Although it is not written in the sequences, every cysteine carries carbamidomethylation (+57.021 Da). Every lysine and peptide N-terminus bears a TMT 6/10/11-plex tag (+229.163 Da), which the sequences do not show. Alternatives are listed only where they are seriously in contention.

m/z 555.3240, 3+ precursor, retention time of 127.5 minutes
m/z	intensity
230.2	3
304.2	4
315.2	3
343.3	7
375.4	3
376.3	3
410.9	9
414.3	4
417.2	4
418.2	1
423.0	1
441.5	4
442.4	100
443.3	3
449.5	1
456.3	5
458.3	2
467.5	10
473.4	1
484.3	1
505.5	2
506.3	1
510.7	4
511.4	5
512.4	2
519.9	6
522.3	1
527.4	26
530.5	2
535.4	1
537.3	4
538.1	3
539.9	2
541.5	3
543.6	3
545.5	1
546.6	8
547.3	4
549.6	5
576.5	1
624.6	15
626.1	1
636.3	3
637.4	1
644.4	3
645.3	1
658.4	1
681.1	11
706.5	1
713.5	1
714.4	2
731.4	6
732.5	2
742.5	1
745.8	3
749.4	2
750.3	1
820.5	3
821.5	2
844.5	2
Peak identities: [(304.2, "y2"), (417.2, "y3"), (644.4, "y5"), (636.3, "b4"), (749.4, "b5"), (820.5, "b6"), (410.9, "b6++"), (467.5, "b7++"), (624.6, "b10++"), (681.1, "b11++"), (418.2, "y3 iso1"), (645.3, "y5 iso1"), (750.3, "b5 iso1")]
Top hit: TGTFIALSNILER
Posterior probability: 90%
PTMs: only the fixed ones
Protein match: Receptor-type tyrosine-protein phosphatase epsilon (PTPRE, P23469)
Residues: 637-649
Organism: Homo sapiens
Measured neutral mass: 1662.950 Da
Residues the ladder does not order: T1-F4, N9-I10, E12-R13

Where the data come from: Source organism: Homo sapiens. The protease here was trypsin. Note that the data were acquired on Orbitrap Fusion Lumos with CID fragmentation. The fragment scans are low resolution (about ±0.5 m/z).